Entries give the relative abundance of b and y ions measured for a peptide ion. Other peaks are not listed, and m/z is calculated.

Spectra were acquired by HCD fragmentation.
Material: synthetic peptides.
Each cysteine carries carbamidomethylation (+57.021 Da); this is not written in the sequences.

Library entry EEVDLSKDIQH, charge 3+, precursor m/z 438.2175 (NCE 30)
955.484 (3) y8
840.457 (4) y7
801.399 (2) b7
727.373 (27) y6
640.341 (13) y5
592.301 (4) y10++
527.780 (46) y9++
512.246 (29) y4
478.246 (100) y8++
420.732 (43) y7++
397.219 (9) y3
364.190 (42) y6++
320.674 (10) y5++
284.135 (7) y2
259.092 (4) b2
156.077 (71) y1

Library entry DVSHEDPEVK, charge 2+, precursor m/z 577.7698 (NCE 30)
1008.427 (13) b9
940.437 (24) y8
909.358 (41) b8
853.405 (14) y7
716.346 (20) y6
683.263 (93) b6
587.304 (7) y5
520.256 (9) y9++
472.277 (100) y4
470.722 (66) y8++
455.183 (3) b8++
439.194 (9) b4
427.206 (26) y7++
302.135 (4) b3
246.181 (62) y2
215.103 (10) b2
147.113 (39) y1

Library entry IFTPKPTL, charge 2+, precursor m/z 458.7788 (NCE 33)
803.466 (13) y7
785.456 (21) b7
656.398 (55) y6
555.350 (56) y5
458.297 (38) y4
393.231 (22) b7++
362.207 (9) b3
330.202 (100) y3
328.703 (2) y6++
278.179 (4) y5++
261.160 (45) b2
132.102 (10) y1

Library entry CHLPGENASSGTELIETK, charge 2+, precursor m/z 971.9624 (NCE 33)
1645.828 (3) y16
1532.744 (24) y15
1435.691 (3) y14
1340.554 (2) b13
1249.627 (3) y12
1135.584 (2) y11
1064.547 (4) y10
977.515 (4) y9
890.483 (3) y8
879.378 (2) b8
823.418 (3) y16++
766.876 (4) y15++
732.414 (2) y6
670.780 (1) b13++
603.371 (2) y5
490.287 (4) y4
411.181 (82) b3
377.203 (7) y3
298.097 (100) b2
248.160 (12) y2
147.113 (4) y1